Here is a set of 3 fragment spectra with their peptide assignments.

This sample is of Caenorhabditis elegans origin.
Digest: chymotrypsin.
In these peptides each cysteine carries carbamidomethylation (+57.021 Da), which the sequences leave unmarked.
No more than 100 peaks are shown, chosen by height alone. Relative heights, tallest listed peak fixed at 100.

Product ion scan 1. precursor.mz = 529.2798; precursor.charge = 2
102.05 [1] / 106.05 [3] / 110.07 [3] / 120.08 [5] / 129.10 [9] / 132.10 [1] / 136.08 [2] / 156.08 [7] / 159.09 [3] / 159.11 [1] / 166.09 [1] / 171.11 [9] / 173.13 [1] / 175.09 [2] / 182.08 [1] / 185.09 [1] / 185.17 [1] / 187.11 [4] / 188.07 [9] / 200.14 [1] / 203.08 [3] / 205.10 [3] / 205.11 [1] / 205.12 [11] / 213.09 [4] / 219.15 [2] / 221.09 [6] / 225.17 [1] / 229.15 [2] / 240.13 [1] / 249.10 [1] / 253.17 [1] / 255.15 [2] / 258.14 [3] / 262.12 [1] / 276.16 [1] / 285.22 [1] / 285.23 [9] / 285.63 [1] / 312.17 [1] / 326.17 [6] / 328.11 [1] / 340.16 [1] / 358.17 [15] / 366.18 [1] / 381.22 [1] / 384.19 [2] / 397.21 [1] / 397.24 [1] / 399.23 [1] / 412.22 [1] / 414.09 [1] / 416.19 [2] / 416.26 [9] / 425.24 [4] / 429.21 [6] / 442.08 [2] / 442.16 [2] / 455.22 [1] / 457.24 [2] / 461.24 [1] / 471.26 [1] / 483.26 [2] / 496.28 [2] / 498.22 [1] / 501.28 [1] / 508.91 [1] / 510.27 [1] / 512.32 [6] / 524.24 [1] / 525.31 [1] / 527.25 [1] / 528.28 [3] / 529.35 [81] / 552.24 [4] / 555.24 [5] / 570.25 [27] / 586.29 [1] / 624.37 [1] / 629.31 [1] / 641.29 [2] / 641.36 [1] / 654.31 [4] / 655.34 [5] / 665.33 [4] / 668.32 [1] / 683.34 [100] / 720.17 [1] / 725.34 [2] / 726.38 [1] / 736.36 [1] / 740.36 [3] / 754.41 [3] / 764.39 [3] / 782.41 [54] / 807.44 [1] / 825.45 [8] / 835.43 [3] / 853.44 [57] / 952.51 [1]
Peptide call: KGGDPDIVAVS, probability 99%
Mods: none
Intensity explained: 58%
Specificity: one end was not made by the enzyme
Labelled peaks: 106.05: y1, 171.11: int(VA), 185.09: int(DP-CO), 187.11: y2-H2O, 205.12: y2, 213.09: int(DP), 258.14: y3-H2O, 276.16: y3, 285.63: b6(2+), 326.17: int(PDI), 328.11: int(DPD), 340.16: b4-H2O, 358.17: b4, 425.24: int(PDIV), 455.22: b5, 496.28: int(PDIVA), 552.24: b6-H2O, 570.25: b6, 655.34: a7, 665.33: b7-H2O, 683.34: b7, 754.41: a8, 764.39: b8-H2O, 782.41: b8, 825.45: a9, 835.43: b9-H2O, 853.44: b9, 952.51: b10

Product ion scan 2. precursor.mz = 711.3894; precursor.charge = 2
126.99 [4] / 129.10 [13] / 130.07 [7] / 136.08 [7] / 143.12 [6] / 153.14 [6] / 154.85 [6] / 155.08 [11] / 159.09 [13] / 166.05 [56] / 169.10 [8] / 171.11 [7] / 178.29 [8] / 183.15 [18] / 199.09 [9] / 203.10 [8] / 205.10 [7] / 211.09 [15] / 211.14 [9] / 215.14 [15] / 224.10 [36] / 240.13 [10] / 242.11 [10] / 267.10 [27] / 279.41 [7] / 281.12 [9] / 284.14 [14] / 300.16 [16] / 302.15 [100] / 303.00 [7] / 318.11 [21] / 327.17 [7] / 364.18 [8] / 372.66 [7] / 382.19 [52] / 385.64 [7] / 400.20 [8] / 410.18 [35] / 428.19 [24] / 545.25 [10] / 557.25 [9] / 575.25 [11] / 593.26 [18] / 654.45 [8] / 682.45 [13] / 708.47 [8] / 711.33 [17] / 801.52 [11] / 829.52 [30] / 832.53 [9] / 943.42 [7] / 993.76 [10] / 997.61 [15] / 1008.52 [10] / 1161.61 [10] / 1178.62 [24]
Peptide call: KLLDIVFPAASTM(ox), probability 90%
Mods: oxidation on M13
Intensity explained: 25%
Specificity: one end was not made by the enzyme
Labelled peaks: 166.05: y1, 203.10: y2-CH4SO, 240.13: int(PAA), 267.10: y2, 327.17: int(PAAS), 575.25: y6-H2O, 593.26: y6, 654.45: a6, 682.45: b6, 801.52: a7, 829.52: b7, 997.61: b9

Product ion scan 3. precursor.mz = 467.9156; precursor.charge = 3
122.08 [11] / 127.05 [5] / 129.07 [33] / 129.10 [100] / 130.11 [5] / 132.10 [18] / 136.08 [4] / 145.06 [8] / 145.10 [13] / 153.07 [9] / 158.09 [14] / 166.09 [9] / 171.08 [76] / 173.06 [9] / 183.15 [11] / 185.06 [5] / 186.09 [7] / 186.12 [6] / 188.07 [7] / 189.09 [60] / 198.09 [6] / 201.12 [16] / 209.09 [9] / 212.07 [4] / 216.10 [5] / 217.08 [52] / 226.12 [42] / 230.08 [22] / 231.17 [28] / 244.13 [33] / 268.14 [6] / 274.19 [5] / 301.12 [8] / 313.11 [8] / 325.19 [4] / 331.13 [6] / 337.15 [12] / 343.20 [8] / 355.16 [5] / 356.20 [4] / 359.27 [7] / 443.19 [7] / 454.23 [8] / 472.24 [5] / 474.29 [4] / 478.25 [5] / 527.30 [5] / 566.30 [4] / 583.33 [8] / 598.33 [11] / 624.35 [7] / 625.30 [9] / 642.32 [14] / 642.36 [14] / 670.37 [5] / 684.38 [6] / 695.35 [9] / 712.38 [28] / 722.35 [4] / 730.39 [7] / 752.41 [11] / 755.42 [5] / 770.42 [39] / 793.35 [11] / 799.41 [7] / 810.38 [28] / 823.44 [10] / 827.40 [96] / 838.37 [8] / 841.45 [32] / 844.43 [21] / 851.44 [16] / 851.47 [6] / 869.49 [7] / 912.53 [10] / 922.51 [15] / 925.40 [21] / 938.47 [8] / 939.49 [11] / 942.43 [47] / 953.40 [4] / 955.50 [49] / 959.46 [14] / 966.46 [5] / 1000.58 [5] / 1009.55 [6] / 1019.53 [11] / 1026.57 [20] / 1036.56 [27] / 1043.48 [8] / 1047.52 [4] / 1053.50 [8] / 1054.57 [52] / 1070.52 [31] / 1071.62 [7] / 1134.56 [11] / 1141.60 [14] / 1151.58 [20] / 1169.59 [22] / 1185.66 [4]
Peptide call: TDNAQRLEDKVL, probability 90%
Mods: none
Intensity explained: 14%
Specificity: one end was not made by the enzyme
Labelled peaks: 132.10: y1, 189.09: a2, 217.08: b2, 231.17: y2, 313.11: b3-H2O, 331.13: b3, 359.27: y3, 474.29: y4, 799.41: b7, 1000.58: y8, 1043.48: b9, 1071.62: y9, 1185.66: y10